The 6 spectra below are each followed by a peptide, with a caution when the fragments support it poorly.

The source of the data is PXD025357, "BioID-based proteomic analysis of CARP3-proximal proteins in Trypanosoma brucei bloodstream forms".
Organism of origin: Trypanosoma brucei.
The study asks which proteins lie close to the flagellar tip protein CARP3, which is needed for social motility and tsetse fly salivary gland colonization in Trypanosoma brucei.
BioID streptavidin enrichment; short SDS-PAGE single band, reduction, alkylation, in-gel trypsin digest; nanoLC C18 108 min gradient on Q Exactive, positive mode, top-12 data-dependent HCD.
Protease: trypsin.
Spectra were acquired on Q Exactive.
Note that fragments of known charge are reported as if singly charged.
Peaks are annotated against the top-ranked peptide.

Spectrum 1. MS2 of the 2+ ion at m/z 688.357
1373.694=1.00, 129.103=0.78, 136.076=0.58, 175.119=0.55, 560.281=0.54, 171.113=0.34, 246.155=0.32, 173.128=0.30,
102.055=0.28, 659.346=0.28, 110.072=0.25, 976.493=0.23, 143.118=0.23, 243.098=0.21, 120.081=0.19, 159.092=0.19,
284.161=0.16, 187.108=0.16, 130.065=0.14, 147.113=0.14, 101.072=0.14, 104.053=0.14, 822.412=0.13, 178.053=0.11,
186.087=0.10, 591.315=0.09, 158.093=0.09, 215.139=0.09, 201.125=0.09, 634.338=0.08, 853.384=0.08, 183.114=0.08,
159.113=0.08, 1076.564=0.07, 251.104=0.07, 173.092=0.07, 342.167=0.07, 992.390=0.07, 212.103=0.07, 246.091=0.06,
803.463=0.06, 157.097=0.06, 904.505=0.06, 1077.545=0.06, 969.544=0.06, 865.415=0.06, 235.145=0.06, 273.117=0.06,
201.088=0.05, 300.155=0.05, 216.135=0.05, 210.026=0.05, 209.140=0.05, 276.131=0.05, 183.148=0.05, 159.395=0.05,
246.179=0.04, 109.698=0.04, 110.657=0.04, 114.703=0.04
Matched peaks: 175.119 [y1] | 171.113 [b2] | 102.055 [Imm-E] | 143.118 [a2] | 591.315 [y5] | 158.093 [y1-NH3] | 1076.564 [y10] | 803.463 [y7] | 904.505 [y8] | 300.155 [b3]
What it could be:
- VAEGDTLVDTTVR (90%)
Elemental formula: C57H98N16O23
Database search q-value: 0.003
From protein: histone acetyltransferase (Tb11.01.3380, Q383C5)
Order not fixed by the main ion series: V1-A2, G4-D5, L7-V8, D9-V12

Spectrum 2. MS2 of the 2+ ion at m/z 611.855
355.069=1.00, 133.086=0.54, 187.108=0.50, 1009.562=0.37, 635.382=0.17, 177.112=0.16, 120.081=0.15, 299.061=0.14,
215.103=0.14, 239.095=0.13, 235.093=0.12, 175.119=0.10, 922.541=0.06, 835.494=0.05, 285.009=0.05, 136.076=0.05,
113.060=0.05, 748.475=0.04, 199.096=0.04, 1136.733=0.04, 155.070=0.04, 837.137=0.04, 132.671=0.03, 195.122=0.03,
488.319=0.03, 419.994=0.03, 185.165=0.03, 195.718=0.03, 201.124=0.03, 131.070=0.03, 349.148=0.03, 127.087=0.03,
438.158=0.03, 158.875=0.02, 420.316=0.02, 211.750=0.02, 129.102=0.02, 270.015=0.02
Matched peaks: none made
What it could be: unidentified

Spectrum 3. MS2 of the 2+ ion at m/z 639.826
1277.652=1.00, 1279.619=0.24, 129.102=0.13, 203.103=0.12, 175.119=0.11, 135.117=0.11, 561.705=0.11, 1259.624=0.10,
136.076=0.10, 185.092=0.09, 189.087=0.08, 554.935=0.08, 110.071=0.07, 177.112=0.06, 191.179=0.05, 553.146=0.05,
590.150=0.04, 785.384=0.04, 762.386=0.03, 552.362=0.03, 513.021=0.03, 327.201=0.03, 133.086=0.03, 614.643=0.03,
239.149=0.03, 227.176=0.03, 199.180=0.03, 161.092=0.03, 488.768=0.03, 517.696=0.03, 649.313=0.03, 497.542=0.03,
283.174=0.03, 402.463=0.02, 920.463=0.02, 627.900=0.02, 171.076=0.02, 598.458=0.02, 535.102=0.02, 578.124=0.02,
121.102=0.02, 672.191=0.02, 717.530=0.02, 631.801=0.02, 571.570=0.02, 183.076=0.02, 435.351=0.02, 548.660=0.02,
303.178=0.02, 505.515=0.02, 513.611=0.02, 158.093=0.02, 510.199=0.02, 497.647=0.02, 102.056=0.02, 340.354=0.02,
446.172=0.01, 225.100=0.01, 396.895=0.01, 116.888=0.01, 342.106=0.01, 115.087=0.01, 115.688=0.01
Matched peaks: none made
What it could be: unassigned

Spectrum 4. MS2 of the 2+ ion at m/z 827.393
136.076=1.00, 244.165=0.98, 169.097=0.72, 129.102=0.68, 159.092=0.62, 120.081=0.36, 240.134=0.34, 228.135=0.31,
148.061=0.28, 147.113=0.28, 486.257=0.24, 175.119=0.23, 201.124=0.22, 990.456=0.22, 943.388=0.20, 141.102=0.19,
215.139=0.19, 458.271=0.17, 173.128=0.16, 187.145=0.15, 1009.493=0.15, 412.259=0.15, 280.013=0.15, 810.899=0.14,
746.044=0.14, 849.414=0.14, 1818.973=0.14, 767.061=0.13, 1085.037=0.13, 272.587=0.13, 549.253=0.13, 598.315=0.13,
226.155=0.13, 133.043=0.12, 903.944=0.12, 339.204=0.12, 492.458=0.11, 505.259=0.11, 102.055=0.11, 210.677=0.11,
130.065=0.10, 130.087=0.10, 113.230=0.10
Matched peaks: none made
What it could be: unidentified

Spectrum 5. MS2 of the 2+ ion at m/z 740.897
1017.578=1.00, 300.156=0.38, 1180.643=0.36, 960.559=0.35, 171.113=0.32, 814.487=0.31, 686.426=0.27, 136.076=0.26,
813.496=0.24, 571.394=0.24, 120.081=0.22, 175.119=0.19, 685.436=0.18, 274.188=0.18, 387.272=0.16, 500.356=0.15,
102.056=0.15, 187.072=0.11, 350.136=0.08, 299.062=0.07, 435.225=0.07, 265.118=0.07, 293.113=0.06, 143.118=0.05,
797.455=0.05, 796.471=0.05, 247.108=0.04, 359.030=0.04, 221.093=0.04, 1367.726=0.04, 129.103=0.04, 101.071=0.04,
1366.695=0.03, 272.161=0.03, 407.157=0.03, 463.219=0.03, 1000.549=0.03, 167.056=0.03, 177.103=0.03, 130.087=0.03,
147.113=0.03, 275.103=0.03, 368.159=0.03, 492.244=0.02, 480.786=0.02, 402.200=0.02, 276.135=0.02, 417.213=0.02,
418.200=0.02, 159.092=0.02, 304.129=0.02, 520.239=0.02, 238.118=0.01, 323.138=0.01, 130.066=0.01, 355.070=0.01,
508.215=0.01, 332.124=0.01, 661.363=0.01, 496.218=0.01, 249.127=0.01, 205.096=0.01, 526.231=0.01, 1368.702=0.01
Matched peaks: none made
What it could be: no reliable match

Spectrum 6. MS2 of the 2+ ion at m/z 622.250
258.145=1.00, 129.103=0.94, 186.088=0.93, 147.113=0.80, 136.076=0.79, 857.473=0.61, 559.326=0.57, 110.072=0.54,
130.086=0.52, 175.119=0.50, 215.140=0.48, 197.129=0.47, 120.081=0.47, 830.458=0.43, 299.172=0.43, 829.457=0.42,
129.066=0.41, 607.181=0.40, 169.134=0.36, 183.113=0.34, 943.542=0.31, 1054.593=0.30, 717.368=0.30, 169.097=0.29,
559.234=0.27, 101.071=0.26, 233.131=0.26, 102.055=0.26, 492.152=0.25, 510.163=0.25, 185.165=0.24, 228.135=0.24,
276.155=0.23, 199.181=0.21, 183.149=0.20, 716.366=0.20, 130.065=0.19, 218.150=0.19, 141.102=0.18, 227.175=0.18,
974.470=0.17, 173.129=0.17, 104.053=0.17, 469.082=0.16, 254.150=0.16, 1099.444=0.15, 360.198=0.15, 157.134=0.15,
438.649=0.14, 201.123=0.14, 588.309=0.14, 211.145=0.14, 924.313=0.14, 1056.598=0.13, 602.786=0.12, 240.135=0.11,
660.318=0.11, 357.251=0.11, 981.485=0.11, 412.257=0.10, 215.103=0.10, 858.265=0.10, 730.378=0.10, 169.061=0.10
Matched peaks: none made
What it could be: no reliable match